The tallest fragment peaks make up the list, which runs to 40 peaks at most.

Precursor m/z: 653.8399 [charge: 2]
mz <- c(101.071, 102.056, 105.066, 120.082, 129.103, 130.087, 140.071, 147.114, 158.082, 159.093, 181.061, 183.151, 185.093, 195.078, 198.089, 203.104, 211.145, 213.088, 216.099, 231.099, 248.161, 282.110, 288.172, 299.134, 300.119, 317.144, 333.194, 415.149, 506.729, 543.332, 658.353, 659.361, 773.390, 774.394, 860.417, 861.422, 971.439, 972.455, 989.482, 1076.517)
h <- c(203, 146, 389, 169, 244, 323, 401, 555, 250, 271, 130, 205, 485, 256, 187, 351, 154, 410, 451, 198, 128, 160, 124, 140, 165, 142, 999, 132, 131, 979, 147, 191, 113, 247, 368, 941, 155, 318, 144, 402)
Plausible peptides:
1) NSGNEM[Oxidation]IIAITK: 60%
Neutral mass: 1305.665 Da
Annotated peaks: [(147.11, "y1"), (130.09, "y1-NH3"), (129.10, "y1-H2O"), (102.06, "immonium E"), (248.16, "y2")]

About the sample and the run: The sample analysed here came from Saccharomyces cerevisiae. Experimental condition: material: mitochondria; genotype: fmp40 deletion; method: Orbitrap Exploris 480, DDA positive mode. Protease: trypsin. Fragmentation = HCD.